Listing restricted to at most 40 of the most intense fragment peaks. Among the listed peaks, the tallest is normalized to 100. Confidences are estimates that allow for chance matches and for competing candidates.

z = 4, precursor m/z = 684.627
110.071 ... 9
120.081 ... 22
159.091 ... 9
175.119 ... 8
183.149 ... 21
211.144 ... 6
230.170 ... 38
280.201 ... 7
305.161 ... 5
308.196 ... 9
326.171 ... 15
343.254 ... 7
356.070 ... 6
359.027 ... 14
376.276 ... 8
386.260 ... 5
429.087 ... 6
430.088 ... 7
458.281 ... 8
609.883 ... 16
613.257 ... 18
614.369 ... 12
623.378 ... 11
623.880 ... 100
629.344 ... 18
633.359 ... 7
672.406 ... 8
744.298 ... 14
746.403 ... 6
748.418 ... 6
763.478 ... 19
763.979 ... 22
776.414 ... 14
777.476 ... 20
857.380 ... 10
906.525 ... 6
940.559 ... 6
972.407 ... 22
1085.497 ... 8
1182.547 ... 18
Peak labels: 120.08 = F immonium | 175.12 = y1 | 183.15 = internal PI-CO | 211.14 = internal PI | 230.17 = tag ion | 305.16 = y2-NH3 | 308.20 = internal PPI | 326.17 = internal PLD | 343.25 = b1 | 458.28 = b2 | 613.26 = y4 | 623.88 = b7++ | 629.34 = b4 | 633.36 = internal PPIPLD | 672.41 = b8++ | 744.30 = y5 | 748.42 = a5 | 776.41 = b5 | 777.48 = b10++ | 857.38 = y6 | 972.41 = y7 | 1085.50 = y8 | 1182.55 = y9
Leading candidate: (+229.16)-LDGNFLK(+229.16)PPIPLDLMMC(+57.02)FR
Confidence: 99%
Elemental formula: C120[13C]8H205N27[15N]2O30S3; Intensity explained: 70%; Cleavages seen: 13 of 18; Protein match: Prolargin (Prelp, Q9JK53); Protein's organism: Mus musculus; Order taken from the database: G3-N4, L6-K7, P9-I10, M16-F18

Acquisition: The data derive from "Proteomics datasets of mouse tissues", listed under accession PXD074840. Sample species: Mus musculus. Recorded for this sample: strain: C57BL/6N; sex: male and female mixed in TMT set. The proteins were cleaved with trypsin. Peptides were fragmented with HCD and the spectra were recorded on Orbitrap Exploris 240.